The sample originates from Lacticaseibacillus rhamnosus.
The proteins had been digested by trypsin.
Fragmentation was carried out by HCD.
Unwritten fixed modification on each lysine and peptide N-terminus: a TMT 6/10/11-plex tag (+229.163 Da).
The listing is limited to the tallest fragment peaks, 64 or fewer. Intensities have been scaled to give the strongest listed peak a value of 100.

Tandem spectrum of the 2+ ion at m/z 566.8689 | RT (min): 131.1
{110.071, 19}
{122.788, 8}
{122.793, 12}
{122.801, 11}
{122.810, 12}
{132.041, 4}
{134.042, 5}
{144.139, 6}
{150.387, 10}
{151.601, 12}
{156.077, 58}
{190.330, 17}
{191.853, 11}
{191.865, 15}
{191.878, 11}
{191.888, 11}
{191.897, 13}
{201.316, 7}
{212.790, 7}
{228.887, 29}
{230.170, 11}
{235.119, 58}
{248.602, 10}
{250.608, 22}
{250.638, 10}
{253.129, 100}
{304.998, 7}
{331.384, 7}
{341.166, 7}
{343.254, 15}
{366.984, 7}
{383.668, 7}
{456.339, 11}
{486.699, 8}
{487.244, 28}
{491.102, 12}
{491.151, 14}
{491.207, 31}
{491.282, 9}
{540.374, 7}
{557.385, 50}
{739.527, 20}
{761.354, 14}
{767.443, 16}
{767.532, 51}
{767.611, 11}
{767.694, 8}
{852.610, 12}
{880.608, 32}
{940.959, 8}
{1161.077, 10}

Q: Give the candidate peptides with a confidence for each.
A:
1. LLTPILPH, probability 99%

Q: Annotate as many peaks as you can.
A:
253.129 y(2)
156.077 y(1)
235.119 y(2)-H2O
557.385 b(3)
880.608 b(6)
110.071 immonium H
343.254 b(1)
852.610 a(6)
230.170 intact tag
456.339 b(2)

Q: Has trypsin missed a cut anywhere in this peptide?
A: No missed cleavages.

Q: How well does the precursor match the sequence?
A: Since the calculated m/z is 566.8682, the error works out to +1.2 ppm.

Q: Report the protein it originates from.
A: Isoleucine--tRNA ligase (ileS, A0AAP8J2S6), residues 753 to 760.